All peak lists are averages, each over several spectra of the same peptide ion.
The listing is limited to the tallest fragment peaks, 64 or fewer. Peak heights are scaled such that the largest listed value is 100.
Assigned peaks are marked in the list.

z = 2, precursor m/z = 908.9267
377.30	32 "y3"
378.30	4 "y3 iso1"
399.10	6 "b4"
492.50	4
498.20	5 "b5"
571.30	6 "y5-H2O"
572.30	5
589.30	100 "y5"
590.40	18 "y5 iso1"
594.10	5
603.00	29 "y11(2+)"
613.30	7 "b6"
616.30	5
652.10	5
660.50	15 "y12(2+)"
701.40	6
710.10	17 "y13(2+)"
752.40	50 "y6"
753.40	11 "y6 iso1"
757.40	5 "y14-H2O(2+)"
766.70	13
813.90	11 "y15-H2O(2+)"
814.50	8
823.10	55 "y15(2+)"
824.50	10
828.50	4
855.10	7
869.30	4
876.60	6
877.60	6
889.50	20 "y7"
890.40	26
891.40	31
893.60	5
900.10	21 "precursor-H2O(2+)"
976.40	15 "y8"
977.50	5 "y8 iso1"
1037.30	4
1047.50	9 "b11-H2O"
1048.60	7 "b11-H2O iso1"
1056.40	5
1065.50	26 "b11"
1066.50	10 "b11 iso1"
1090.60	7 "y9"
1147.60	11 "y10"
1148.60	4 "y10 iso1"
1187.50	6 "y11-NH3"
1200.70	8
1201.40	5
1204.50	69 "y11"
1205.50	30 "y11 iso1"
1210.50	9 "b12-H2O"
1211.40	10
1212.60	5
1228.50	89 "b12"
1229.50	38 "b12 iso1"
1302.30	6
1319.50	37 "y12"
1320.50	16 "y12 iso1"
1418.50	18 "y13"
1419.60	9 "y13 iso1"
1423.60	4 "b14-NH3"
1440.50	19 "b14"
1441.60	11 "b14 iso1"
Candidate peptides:
#1 GDIIVDGGNSHYPDTTR	0.99
Molecular formula: C76H117N23O29
Calculated monoisotopic mass: 1815.8388 Da
Explained intensity: 82%
Cleavages seen: 11 of 16
Protein: 6-phosphogluconate dehydrogenase, decarboxylating (SPBC660.16, P78812)
Organism: Schizosaccharomyces pombe
Residues whose order the peaks leave open: G1-D2, P13-D14, T15-R17

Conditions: The sample originates from Schizosaccharomyces pombe. Precursor fragmentation: CID. The fragment scans are low resolution (about ±0.5 m/z).